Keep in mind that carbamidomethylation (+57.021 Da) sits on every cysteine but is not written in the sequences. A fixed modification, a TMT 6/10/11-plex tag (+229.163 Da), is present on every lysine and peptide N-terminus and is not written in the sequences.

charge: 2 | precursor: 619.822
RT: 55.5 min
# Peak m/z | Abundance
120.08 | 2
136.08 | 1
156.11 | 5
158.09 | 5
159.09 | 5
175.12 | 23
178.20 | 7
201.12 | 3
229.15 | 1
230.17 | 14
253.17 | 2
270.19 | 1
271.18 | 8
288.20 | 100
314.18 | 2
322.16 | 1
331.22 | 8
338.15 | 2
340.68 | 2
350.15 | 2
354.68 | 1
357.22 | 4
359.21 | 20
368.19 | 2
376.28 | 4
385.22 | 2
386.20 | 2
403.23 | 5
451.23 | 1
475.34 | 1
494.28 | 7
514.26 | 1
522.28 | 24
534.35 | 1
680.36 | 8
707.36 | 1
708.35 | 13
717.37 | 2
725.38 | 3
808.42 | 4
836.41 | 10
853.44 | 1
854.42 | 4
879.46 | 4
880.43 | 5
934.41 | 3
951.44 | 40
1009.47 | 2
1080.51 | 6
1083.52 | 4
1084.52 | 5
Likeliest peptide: EYWQN[+0.9840]LR, probability 99%
Elemental formula: C54[13C]4H84N13[15N]O16; Calculated mass: 1237.6294 Da; Share of listed intensity explained: 82%; Bonds covered: 6 of 6; Protein: Betaine--homocysteine S-methyltransferase 1 (Bhmt, O35490); Location: 350-356; Observed mass: 1237.629 Da; Order not fixed by the main ion series: none
Explained peaks: y1 +R = 175.12 | y2 +L = 288.20 | y3 +N[+0.9840] = 403.23 | y5 +WQ = 717.37 | y6 +Y = 880.43 | b1 +E = 359.21 | b2 +Y = 522.28 | b3 +W = 708.35 | b4 +Q = 836.41 | b5 +N[+0.9840] = 951.44 | y1-17 = 158.09 | y2-18 = 270.19 | y2-17 = 271.18 | y3-18 = 385.22 | y3-17 = 386.20 | y4-17 = 514.26 | b5-17 = 934.41 | a1 = 331.22 | a2 = 494.28 | a3 = 680.36 | a4 = 808.42 | internal-YW-28 = 322.16 | internal-YW = 350.15 | imm Y = 136.08 | imm W = 159.09 | tag ion = 230.17

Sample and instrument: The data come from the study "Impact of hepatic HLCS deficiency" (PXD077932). The sample was prepared from Mus musculus. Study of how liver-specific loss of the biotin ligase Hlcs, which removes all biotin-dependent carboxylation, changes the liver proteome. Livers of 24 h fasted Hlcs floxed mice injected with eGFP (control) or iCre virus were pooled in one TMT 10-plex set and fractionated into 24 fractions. Experimental condition: run type: fraction series; material: liver; genotype: Hlcs floxed; time: 24 h fasted; tmt mix: eGFP-injected control and iCre-injected Hlcs liver knockout; fraction: 16. The sample was digested using trypsin. Instrument: Orbitrap Fusion Lumos (fragmentation by HCD).